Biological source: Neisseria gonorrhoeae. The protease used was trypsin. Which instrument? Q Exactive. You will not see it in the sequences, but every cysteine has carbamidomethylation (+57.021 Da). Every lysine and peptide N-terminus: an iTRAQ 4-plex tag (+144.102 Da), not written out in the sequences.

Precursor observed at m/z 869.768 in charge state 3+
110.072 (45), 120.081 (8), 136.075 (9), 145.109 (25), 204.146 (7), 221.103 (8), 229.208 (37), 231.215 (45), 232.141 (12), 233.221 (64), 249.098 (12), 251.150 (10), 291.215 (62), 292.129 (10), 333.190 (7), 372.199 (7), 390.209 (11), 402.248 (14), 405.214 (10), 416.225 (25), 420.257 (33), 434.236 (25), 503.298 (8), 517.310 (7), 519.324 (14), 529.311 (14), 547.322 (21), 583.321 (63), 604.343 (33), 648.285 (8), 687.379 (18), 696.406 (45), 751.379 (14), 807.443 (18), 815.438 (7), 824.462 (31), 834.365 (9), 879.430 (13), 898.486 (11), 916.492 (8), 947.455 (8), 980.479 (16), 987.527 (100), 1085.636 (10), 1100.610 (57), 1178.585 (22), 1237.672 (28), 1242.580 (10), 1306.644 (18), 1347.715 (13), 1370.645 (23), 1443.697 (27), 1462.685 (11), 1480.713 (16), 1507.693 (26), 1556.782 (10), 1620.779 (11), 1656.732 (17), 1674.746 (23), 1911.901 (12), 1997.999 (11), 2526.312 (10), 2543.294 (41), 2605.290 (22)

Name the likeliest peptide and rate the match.
STTLGM[Oxidation]QTFDQHLYQLYEK [near certain]

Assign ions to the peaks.
| m/z | ion |
|---|---|
| 987.53 | y6 |
| 583.32 | y3 |
| 291.22 | y1 |
| 1100.61 | y7 |
| 110.07 | immonium H |
| 696.41 | y4 |
| 604.34 | b5 |
| 420.26 | y2 |
| 824.46 | y5 |
| 1237.67 | y8 |
| 1443.70 | b12-CH4SO |
| 1507.69 | b12 |
| 145.11 | intact tag |
| 416.23 | b3-H2O |
| 434.24 | b3 |
| 1370.65 | b11 |
| 1178.59 | b10-CH4SO |
| 547.32 | b4 |
| 687.38 | b6-CH4SO |
| 807.44 | y5-NH3 |
| 1306.64 | b11-CH4SO |
| 980.48 | b8 |
| 519.32 | a4 |
| 529.31 | b4-H2O |
| 402.25 | y2-H2O |
| 751.38 | b6 |
| 879.43 | b7 |
| 1347.72 | y9-H2O |
| 1911.90 | b15 |
| 232.14 | b1 |
| 1620.78 | b13 |
| 1556.78 | b13-CH4SO |
| 292.13 | internal YQ |
| 1242.58 | b10 |
| 251.15 | internal HL |
| 405.21 | internal LYQ |
| 136.08 | immonium Y |
| 947.46 | b15-H2O++ |
| 120.08 | immonium F |
| 333.19 | b2 |
| 815.44 | b7-CH4SO |
| 204.15 | a1 |

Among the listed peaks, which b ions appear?
b1, b2, b3, b4, b5, b6, b7, b8, b10, b11, b12, b13 and b15.

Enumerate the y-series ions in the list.
y1, y2, y3, y4, y5, y6, y7 and y8.

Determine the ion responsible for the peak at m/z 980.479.
What appears at m/z 980.479 is b8, namely the first 8 residues (STTLGMQT), charge 1+.

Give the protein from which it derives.
Twitching motility protein PilT (NGO_0346, Q5F9P7), residues 319 to 337.